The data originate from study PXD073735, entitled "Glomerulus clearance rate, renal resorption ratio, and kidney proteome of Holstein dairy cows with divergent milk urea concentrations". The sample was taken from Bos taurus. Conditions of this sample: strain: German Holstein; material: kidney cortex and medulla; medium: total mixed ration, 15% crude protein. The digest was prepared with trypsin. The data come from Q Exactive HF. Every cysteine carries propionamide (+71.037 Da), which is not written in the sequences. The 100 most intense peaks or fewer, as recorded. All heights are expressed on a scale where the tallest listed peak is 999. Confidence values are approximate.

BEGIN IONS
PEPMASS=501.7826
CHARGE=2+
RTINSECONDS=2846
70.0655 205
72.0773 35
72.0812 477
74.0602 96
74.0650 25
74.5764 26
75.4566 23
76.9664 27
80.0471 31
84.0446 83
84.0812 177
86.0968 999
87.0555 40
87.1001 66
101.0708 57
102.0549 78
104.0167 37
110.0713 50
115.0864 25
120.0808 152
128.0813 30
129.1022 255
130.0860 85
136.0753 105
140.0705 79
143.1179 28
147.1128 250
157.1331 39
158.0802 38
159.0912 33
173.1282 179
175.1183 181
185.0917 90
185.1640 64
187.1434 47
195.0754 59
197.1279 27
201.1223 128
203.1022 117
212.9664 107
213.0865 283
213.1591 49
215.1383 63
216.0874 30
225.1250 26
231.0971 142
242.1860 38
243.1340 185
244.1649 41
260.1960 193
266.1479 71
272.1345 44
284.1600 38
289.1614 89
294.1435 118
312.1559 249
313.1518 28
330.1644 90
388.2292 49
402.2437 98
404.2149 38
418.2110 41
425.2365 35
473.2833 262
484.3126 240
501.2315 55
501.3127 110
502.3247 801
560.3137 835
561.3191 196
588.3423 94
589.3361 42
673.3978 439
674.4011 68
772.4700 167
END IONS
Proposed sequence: ETVLSALNR (0.99)
Calculated monoisotopic mass: 1001.5506 Da
Precursor error: +0.1 ppm
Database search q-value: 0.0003
Taxon: Bos taurus
Residues the ladder does not order: E1-T2
Fragment assignments:
immonium L/I	86.0968
y_5+	560.3137
immonium V	72.0812
y_6+	673.3978
b_2-H2O+	213.0865
y_4+	473.2833
b_3-H2O+	312.1559
y_5+ 13C	561.3191
y_1+	175.1183
internal TV-CO	173.1282
y_7+	772.4700
b_2+	231.0971
internal TV	201.1223
a_2+	203.1022
y_3+	402.2437
immonium T	74.0602
b_3+	330.1644
y_2+	289.1614
immonium E-H2O	84.0446
a_1+	102.0549
y_6+ 13C	674.4011
immonium L/I 13C	87.1001
internal VL-CO	185.1640
internal VL	213.1591
y_2-NH3+	272.1345
immonium N	87.0555
b_4-H2O+	425.2365